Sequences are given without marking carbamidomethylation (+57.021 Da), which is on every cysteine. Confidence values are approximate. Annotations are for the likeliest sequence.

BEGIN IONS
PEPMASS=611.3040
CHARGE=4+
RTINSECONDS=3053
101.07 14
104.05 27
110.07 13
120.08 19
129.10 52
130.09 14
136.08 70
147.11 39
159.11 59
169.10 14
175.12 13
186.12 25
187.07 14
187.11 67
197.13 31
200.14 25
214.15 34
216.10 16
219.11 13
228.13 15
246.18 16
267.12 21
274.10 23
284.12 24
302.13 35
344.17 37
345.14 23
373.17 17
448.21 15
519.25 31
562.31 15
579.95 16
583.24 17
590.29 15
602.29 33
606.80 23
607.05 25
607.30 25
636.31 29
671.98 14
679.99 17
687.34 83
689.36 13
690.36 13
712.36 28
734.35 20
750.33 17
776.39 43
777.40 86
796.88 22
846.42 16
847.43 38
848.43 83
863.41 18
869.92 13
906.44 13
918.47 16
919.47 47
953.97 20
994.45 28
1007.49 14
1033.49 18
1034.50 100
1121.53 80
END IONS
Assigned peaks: y7 = 687.34, Imm-Y = 136.08, y7²⁺ = 344.17, a2 = 214.15, y5 = 519.25, y18³⁺ = 636.31, Imm-M = 104.05, precursor-H2O⁴⁺ iso1 = 607.05, y17³⁺ = 607.30, int. DPA = 284.12, int. ESG = 274.10, precursor-H2O⁴⁺ = 606.80, y15²⁺ = 796.88, y18²⁺ = 953.97, y20³⁺ = 734.35, Imm-F = 120.08, y19³⁺ = 679.99, y4-NH3²⁺ = 216.10, y16²⁺ = 846.42, y6 = 590.29, y4 = 448.21, a1 = 101.07, b15-NH3²⁺ = 869.92, y1 = 175.12
Sequence: QIYMSQVSNKGEKFDPAAESGR [90%]
Formula: C104H164N30O36S
Precursor error: +9.1 ppm
Share of listed intensity explained: 34%
Cleavages seen: 11 of 21
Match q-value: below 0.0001
Measured neutral mass: 2441.187 Da
Order not shown by the fragments: Q1-I2, S8-D15, E19-G21
Further peaks fit a co-eluting peptide: VSDAASQWEVK (2+), giving y1 = 147.11, b2 = 187.11, y2 = 246.18, b3 = 302.13, b4 = 373.17, y5 = 689.36, y6 = 776.39, y7 = 847.43, y8 = 918.47, y9 = 1033.49

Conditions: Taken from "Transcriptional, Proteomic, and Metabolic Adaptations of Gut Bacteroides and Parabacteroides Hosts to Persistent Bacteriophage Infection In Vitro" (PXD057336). The proteins had been digested by trypsin. The measurements used Orbitrap Exploris 480 as the mass spectrometer and HCD for fragmentation.